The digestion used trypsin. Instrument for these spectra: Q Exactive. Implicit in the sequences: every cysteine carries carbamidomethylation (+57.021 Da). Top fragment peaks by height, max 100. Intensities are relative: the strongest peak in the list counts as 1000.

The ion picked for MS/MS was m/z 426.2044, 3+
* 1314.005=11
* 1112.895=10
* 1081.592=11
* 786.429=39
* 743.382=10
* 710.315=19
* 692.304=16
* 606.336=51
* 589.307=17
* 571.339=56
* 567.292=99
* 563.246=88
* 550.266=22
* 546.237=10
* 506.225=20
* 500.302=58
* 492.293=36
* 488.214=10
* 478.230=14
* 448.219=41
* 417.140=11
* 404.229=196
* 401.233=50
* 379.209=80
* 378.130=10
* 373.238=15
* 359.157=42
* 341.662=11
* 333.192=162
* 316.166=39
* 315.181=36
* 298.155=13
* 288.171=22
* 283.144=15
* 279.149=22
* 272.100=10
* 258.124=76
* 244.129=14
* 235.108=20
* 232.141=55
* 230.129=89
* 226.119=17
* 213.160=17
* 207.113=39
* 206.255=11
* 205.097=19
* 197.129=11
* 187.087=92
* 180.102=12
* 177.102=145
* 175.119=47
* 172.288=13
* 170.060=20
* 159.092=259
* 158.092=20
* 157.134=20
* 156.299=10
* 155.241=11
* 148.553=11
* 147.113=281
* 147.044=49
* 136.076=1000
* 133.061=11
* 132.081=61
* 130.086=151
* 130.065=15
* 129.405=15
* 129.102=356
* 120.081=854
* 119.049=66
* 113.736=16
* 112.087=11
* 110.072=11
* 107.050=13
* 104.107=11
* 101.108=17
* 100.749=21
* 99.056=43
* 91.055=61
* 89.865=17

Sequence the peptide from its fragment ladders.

A neutral mass of 1275.591 Da follows from the precursor at m/z 426.2044 with charge 3+.

y ions in order from the C-terminus, measured from water plus a proton (19.018):
y1 147.113: +128.095 = K
y3 404.229: +257.116 = a gap, perhaps A + W, or E + Q
y4 567.292: +163.063 = Y
Delta (MH+ - last y): 709.31 = an unread stretch

The b series is read from the N-terminus and starts from a proton (1.007):
b2 205.097: +204.090 = a gap, perhaps F + G
b3 333.192: +128.095 = K
b4 448.219: +115.027 = D
b5 563.246: +115.027 = D
b6 710.315: +147.069 = F

The steps fix <204.090>KDDFY<257.116>K, where a mass stands for residues that they leave open.

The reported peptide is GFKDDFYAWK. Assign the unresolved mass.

GF weighs 204.090, for the gap of 204.090.
AW weighs 257.116, for the gap of 257.116.
The whole peptide comes to 1275.592 Da, against 1275.591 measured.

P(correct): 99%
Assigned peaks:
101.108	imm K
120.081	imm F
129.102	y1-18
130.086	y1-17
136.076	imm Y
147.113	y1
158.092	b3-18^2
159.092	imm W
177.102	a2
187.087	b2-18
205.097	b2
207.113	internal-YA-28
230.129	internal-AW-28
235.108	internal-YA
244.129	internal-KD
258.124	internal-AW
315.181	b3-18
316.166	b3-17
333.192	b3
359.157	internal-KDD
378.130	internal-DDF
404.229	y3
448.219	b4
506.225	internal-FKDD
550.266	y4-17
563.246	b5
567.292	y4
692.304	b6-18
710.315	b6